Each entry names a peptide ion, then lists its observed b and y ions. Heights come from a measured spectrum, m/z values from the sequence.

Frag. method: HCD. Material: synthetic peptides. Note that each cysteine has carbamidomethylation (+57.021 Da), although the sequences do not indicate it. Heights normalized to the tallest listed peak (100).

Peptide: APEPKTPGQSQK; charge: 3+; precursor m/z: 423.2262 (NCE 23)
147.113 [8] (y1)
169.097 [21] (b2)
298.140 [11] (b3)
322.672 [28] (y6^2)
373.196 [7] (y7^2)
485.769 [100] (y9^2)
497.254 [6] (b10^2)
547.283 [6] (y5)
550.291 [35] (y10^2)
598.817 [35] (y11^2)
624.335 [8] (b6)
644.336 [19] (y6)

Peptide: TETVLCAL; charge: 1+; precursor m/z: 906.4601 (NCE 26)
132.102 [1] (y1)
203.139 [2] (y2)
231.098 [18] (b2)
332.145 [47] (b3)
363.170 [99] (y3)
431.214 [100] (b4)
476.254 [82] (y4)
544.298 [86] (b5)
575.322 [12] (y5)
676.370 [26] (y6)
704.328 [46] (b6)
775.365 [51] (b7)
805.412 [1] (y7)

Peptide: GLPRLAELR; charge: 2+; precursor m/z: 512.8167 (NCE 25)
171.113 [13] (b2)
175.119 [36] (y1)
288.203 [92] (y2)
424.267 [7] (b4)
427.764 [17] (y7^2)
601.367 [10] (y5)
737.430 [100] (b7)
850.515 [30] (b8)

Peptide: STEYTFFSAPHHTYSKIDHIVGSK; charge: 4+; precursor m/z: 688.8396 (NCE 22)
189.087 [25] (b2)
318.130 [15] (b3)
481.193 [5] (b4)
573.637 [7] (y15^3)
582.241 [4] (b5)
597.316 [15] (y16^3)
626.327 [22] (y17^3)
675.350 [33] (y18^3)
724.373 [50] (y19^3)
758.055 [62] (y20^3)
812.410 [83] (y21^3)
855.424 [100] (y22^3)
859.952 [5] (y15^2)
938.987 [7] (y17^2)
1012.521 [5] (y18^2)

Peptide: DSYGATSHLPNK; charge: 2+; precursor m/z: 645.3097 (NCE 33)
147.113 [13] (y1)
203.066 [11] (b2)
261.156 [15] (y2)
358.208 [100] (y3)
366.130 [2] (b3)
398.719 [2] (y7^2)
423.151 [6] (b4)
434.238 [6] (y8^2)
462.749 [15] (y9^2)
471.293 [22] (y4)
494.188 [5] (b5)
544.280 [32] (y10^2)
587.796 [8] (y11^2)
595.236 [2] (b6)
608.352 [10] (y5)
682.268 [2] (b7)
695.383 [16] (y6)
796.431 [32] (y7)
819.327 [15] (b8)
867.468 [16] (y8)
924.490 [60] (y9)
932.411 [20] (b9)
1029.464 [2] (b10)
1087.553 [10] (y10)
1143.506 [3] (b11)

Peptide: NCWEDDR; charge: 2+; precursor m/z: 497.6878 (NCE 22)
175.119 [4] (y1)
275.081 [48] (b2)
290.146 [17] (y2)
360.651 [2] (y5^2)
405.173 [13] (y3)
440.666 [29] (y6^2)
461.160 [8] (b3)
534.215 [43] (y4)
590.203 [2] (b4)
705.230 [3] (b5)
720.295 [100] (y5)
880.325 [3] (y6)

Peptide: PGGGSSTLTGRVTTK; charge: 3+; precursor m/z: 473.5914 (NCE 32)
147.113 [23] (y1)
155.081 [15] (b2)
212.103 [6] (b3)
248.160 [12] (y2)
269.124 [5] (b4)
331.203 [2] (y6^2)
349.208 [5] (y3)
356.156 [5] (b5)
381.727 [4] (y7^2)
438.269 [3] (y8^2)
443.188 [3] (b6)
486.249 [7] (b11^2)
488.793 [4] (y9^2)
532.309 [11] (y10^2)
535.783 [3] (b12^2)
544.236 [7] (b7)
575.825 [7] (y11^2)
586.307 [9] (b13^2)
604.336 [10] (y12^2)
632.846 [22] (y13^2)
636.831 [2] (b14^2)
661.357 [100] (y14^2)
762.447 [48] (y7)
875.531 [21] (y8)
976.579 [11] (y9)
1063.611 [6] (y10)

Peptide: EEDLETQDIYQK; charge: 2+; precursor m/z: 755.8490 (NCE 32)
147.113 [28] (y1)
259.092 [22] (b2)
275.171 [32] (y2)
374.119 [46] (b3)
438.235 [99] (y3)
448.230 [2] (y7^2)
487.203 [10] (b4)
551.319 [35] (y4)
616.246 [5] (b5)
666.346 [37] (y5)
717.294 [2] (b6)
794.404 [25] (y6)
895.452 [100] (y7)
1024.495 [66] (y8)
1137.579 [14] (y9)
1252.606 [24] (y10)
1381.648 [1] (y11)

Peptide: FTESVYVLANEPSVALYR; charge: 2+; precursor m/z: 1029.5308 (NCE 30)
175.119 [11] (y1)
249.123 [14] (b2)
338.182 [12] (y2)
378.166 [7] (b3)
451.266 [9] (y3)
465.198 [9] (b4)
522.303 [15] (y4)
564.266 [7] (b5)
708.404 [2] (y6)
727.330 [9] (b6)
805.457 [85] (y7)
826.398 [7] (b7)
934.499 [24] (y8)
1048.542 [70] (y9)
1119.579 [97] (y10)
1232.663 [100] (y11)
1253.605 [5] (b11)
1331.732 [39] (y12)
1494.795 [52] (y13)

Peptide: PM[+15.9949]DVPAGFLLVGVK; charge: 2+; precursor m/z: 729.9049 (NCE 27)
147.113 [3] (y1)
245.095 [18] (b2)
246.181 [2] (y2)
303.203 [8] (y3)
360.122 [23] (b3)
402.271 [4] (y4)
459.191 [65] (b4)
500.813 [1] (y10^2)
515.355 [2] (y5)
556.244 [1] (b5)
627.281 [2] (b6)
628.439 [2] (y6)
681.378 [1] (y13^2)
831.371 [2] (b8)
832.529 [5] (y8)
903.566 [3] (y9)
944.455 [3] (b9)
1000.619 [100] (y10)
1057.539 [2] (b10)
1099.687 [6] (y11)
1156.607 [2] (b11)
1214.714 [15] (y12)
1361.750 [2] (y13)